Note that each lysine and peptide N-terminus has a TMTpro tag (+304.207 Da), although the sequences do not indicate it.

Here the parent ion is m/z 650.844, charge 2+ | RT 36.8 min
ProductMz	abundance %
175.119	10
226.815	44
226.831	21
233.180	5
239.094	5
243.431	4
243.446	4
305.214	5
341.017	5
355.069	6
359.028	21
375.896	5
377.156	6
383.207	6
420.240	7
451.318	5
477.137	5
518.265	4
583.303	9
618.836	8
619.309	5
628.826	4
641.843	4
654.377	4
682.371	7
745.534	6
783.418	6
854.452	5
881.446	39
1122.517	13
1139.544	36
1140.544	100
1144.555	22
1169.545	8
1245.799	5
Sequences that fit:
#1 DYVTANSAR [99%]
Modifications: only the fixed ones; Elemental formula: C49[13C]7H90N14[15N]2O19; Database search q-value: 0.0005; Precursor neutral mass: 1299.673 Da
Matched peaks: y1 +R = 175.119, y5 = 518.265, y6 +T = 619.309, y8 +YV = 881.446, b1 +D = 420.240, b2 +Y = 583.303, b3 +V = 682.371, b4 +T = 783.418, b5 +A = 854.452, a3 = 654.377, p-18^2 = 641.843, cleaved tag = 305.214

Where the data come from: The digestion used trypsin. Tandem mass spectra were obtained on Orbitrap Fusion Lumos.